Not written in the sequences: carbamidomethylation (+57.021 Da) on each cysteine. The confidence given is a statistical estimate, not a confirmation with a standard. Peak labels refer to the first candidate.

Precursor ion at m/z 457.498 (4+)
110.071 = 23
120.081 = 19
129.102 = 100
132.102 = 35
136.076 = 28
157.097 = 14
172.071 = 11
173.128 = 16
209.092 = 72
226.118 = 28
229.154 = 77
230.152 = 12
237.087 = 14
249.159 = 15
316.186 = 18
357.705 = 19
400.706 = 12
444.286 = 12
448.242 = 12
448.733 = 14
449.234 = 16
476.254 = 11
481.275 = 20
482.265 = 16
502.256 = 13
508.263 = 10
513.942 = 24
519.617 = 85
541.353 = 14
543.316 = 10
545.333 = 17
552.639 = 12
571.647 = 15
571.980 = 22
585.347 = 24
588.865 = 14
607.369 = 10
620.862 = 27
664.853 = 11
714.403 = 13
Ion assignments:
m/z 132.102: y1 +L
m/z 229.154: y2 +P
m/z 316.186: y3 +S
m/z 444.286: y4 +K
m/z 545.333: y5 +T
m/z 543.316: y10^2+
m/z 607.369: y11^2+ +K
m/z 481.275: y13^3+ +NN
m/z 519.617: y14^3+ +D
m/z 552.639: y15^3+ +V
m/z 571.647: y16^3+ +G
m/z 172.071: b2 +NG
m/z 571.980: y16^3+ isotope
Match: NGVDNNKNKGQLTKSPL
Conf.: 99%
Mods: none; Calculated monoisotopic mass: 1825.9646 Da; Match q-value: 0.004; Measured neutral mass: 1825.963 Da

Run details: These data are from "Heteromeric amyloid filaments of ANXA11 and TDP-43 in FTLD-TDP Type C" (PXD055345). Source species: Homo sapiens. Conditions of this sample: material: prefrontal cortex, sarkosyl-insoluble filament extract; clinical group: FTLD-TDP type C; extract: sarkosyl-insoluble, chymotrypsin digest; fraction: 3. For digestion, chymotrypsin was used. Acquisition: HCD on Q Exactive Plus.